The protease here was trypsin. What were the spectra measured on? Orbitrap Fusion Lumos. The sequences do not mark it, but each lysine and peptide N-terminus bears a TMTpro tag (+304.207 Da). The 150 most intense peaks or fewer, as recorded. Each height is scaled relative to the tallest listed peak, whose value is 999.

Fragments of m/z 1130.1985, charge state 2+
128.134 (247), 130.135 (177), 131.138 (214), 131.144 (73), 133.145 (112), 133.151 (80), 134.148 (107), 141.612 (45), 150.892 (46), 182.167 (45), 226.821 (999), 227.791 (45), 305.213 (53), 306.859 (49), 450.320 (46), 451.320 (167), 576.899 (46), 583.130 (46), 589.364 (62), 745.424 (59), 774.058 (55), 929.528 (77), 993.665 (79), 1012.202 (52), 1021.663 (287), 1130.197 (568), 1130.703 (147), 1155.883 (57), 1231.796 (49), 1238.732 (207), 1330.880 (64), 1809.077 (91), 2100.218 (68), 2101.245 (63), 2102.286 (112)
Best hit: NVAKPLVSYIDK (90%)
Explained intensity: 61% | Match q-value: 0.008 | Neutral mass: 2258.382 Da | Order taken from the database: N1-A3, P5-L6, S8-D11
Marked peaks: 128.134 [reporter], 130.135 [reporter], 131.138 [reporter], 131.144 [reporter], 133.145 [reporter], 133.151 [reporter], 134.148 [reporter], 305.213 [tag ion], 451.320 [y1], 589.364 [b3], 929.528 [y5], 993.665 [a4], 1021.663 [b4], 1130.197 [precursor++], 1130.703 [precursor++ isotope], 1231.796 [b6], 1238.732 [y8], 1330.880 [b7], 1809.077 [b11]